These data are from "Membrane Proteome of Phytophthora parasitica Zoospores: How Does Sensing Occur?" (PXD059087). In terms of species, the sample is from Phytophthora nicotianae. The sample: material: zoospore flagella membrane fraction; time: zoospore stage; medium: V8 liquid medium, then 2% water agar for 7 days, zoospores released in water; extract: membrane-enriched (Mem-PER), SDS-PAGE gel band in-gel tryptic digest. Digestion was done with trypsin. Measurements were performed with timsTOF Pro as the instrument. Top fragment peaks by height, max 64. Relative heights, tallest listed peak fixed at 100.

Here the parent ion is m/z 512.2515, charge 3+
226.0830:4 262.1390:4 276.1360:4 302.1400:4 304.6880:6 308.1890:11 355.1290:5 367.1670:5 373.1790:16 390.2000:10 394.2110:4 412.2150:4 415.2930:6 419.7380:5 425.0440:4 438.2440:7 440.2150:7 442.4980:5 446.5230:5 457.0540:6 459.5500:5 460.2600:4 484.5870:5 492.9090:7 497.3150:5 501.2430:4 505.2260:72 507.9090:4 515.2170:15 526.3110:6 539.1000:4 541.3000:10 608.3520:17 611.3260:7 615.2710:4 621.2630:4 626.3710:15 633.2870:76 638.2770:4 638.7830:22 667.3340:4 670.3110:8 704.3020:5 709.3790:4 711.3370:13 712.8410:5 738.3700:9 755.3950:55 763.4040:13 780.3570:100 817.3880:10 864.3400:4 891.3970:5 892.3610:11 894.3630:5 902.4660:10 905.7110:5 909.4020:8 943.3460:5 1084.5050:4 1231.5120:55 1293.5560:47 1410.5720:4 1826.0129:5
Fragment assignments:
ion	m/z
y2+	262.1390
y3+	390.2000
y4+	505.2260
y5+	633.2870
y6+	780.3570
y7+	909.4020
y11+	1293.5560
y12++	711.3370
b7+	755.3950
b8+	902.4660
y3-NH3+	373.1790
y5-H2O+	615.2710
y7-H2O+	891.3970
y7-NH3+	892.3610
y11-H2O++	638.2770
b6-H2O+	608.3520
b7-NH3+	738.3700
internal FQ	276.1360
Candidate peptides:
* LKPDATEFQDQDK (prob. 0.99)
Modified residues: none
Chemical formula: C66H103N17O25
Calculated mass: 1533.7311 Da
Error: +1.0 ppm
Explained intensity: 58%
Bonds covered: 8 of 12
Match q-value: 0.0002
Observed mass: 1533.733 Da
Termini: one end was not made by the enzyme